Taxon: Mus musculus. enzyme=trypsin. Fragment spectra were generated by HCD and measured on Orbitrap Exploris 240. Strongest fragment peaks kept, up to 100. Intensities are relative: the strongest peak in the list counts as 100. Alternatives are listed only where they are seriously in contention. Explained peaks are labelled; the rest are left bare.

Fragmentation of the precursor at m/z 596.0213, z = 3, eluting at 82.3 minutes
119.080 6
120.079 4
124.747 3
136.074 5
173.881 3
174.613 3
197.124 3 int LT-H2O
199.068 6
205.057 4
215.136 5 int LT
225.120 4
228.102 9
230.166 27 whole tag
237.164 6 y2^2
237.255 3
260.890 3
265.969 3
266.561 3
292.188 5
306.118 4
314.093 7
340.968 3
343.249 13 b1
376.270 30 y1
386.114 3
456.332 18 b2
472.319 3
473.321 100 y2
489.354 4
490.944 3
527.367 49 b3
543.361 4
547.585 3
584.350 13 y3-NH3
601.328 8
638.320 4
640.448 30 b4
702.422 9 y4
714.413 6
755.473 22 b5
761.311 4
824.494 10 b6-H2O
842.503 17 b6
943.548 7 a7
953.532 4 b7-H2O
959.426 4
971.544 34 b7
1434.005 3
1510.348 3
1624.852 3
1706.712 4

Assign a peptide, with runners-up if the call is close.
1. [TMT6plex]-IIAIN[Deamidated]SELTQPK[TMT6plex] 99%

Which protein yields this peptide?
Fatty acyl-CoA reductase 1 (Far1, Q922J9), residues 79 to 90.

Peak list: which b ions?
b1, b2, b3, b4, b5, b6 and b7.

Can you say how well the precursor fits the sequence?
The calculated value is m/z 596.0291, and the resulting error is -13.0 ppm.